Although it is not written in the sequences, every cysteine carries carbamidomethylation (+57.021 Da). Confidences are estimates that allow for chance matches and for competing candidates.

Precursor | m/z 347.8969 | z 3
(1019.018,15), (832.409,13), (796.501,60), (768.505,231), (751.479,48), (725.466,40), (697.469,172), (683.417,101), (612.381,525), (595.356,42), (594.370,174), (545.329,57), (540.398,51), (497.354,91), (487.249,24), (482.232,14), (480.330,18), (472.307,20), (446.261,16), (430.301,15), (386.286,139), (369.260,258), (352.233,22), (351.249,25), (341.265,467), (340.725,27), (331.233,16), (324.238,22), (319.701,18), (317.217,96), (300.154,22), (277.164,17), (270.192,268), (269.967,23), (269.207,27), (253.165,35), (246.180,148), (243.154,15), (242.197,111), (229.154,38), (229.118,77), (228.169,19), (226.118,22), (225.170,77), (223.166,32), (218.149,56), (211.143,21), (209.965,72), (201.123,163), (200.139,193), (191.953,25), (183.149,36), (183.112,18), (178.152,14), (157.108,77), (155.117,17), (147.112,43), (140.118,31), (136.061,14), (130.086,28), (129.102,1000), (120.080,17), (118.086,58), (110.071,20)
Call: RLVKDIAKV
Chance of being right: 99%
Runners-up: n/a
PTMs: none | Precursor mass error: -1.7 ppm | Intensity explained: 61% | Bond coverage: 7 of 8 | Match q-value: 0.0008 | Source protein: Actin-related protein T3 (ACTRT3, Q9BYD9) | Neutral mass: 1040.669 Da | Residues the ladder does not order: R1-L2
Identified fragments: 118.086 -> y(1), 246.180 -> y(2), 317.217 -> y(3), 430.301 -> y(4), 545.329 -> y(5), 270.192 -> b(2), 369.260 -> b(3), 497.354 -> b(4), 612.381 -> b(5), 725.466 -> b(6), 796.501 -> b(7), 228.169 -> y(2)-H2O, 229.154 -> y(2)-NH3, 253.165 -> b(2)-NH3, 351.249 -> b(3)-H2O, 352.233 -> b(3)-NH3, 480.330 -> b(4)-NH3, 594.370 -> b(5)-H2O, 595.356 -> b(5)-NH3, 242.197 -> a(2), 341.265 -> a(3), 697.469 -> a(6), 768.505 -> a(7), 200.139 -> internal AK, 201.123 -> internal DI-CO, 229.118 -> internal DI, 300.154 -> internal DIA

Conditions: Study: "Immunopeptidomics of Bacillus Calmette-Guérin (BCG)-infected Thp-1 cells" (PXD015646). The sample: organism: Homo sapiens infected with Mycobacterium bovis BCG; strain: THP-1; material: macrophage-like cells (PMA-differentiated); treatment: infection with BCG-GFP; extract: HLA class I-bound peptides (W6/32 immunoprecipitation); fraction: pooled even HPLC fractions. There was no protease digestion in this experiment. The instrument was Orbitrap Fusion Lumos.